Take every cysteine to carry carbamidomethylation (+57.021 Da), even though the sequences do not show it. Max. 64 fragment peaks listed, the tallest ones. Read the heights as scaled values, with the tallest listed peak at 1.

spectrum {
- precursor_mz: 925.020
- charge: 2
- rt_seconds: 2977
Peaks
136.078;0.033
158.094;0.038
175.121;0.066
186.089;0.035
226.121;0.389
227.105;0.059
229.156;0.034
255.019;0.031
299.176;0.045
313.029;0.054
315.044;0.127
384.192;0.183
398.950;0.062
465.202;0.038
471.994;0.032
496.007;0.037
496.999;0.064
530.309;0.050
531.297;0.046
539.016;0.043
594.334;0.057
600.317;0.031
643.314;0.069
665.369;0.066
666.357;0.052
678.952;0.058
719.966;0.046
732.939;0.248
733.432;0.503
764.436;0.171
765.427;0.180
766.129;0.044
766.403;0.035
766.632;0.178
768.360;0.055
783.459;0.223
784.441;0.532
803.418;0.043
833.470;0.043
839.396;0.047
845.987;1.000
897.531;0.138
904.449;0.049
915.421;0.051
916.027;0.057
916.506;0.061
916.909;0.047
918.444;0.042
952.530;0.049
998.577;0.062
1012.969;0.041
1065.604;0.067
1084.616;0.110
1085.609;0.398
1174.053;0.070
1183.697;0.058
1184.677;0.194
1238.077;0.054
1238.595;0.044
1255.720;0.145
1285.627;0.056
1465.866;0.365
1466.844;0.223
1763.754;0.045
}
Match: ASPQPLAVSTLPGVGQ[Deamidated]VAR
Match confidence: near certain, 99%
Molecular formula: C81H137N23O26; Matched intensity: 61%; From protein: Kelch-like protein 29 (KLHL29, Q96CT2); Position in protein: 228-246; Taxon: Homo sapiens
Peak identities:
m/z 175.121: y1
m/z 531.297: y5
m/z 784.441: y8
m/z 897.531: y9
m/z 998.577: y10
m/z 1085.609: y11
m/z 1184.677: y12
m/z 1255.720: y13
m/z 1465.866: y15
m/z 733.432: y15(2+)
m/z 845.987: y17(2+)
m/z 384.192: b4
m/z 594.334: b6
m/z 665.369: b7
m/z 764.436: b8
m/z 952.530: b10
m/z 1065.604: b11
m/z 158.094: y1-NH3
m/z 833.470: b9-H2O
m/z 916.027: prec-H2O(2+)
m/z 916.506: prec-NH3(2+)
m/z 226.121: internal PQ

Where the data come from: The sample comes from Homo sapiens. Ion dissociation was performed by HCD.